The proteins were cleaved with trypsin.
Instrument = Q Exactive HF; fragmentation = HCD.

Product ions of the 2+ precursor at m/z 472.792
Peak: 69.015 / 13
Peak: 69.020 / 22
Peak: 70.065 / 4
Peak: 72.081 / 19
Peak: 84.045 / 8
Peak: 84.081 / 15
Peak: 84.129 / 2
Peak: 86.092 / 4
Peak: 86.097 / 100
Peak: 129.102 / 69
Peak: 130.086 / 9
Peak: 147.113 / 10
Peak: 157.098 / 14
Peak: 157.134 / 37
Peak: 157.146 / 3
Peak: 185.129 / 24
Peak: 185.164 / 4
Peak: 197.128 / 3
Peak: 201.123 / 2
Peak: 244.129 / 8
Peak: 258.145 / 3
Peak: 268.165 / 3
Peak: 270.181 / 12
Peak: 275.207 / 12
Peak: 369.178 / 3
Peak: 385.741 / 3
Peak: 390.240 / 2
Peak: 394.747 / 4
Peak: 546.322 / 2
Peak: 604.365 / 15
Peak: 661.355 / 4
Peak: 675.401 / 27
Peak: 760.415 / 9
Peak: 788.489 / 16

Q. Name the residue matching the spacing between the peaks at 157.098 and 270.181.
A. Spacing 113.083 -> leucine or isoleucine (L/I), residue mass 113.084.

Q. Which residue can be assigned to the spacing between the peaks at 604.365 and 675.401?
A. The spacing comes out at 71.036. That corresponds to alanine (A), residue mass 71.037.

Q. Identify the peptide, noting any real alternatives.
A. GVIATIDKK
Confidence: 99%
Not ruled out: none in contention

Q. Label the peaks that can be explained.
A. immonium V = 72.081; immonium K-NH3 = 84.081; immonium L/I = 86.097; a2 = 129.102; y1-NH3 = 130.086; y1 = 147.113; b2 = 157.098; int. IA-CO = 157.134; int. IA = 185.129; int. DK = 244.129; b3 = 270.181; y2 = 275.207; y7-H2O++ = 385.741; y7++ = 394.747; y5 = 604.365; y6 = 675.401; y7 = 788.489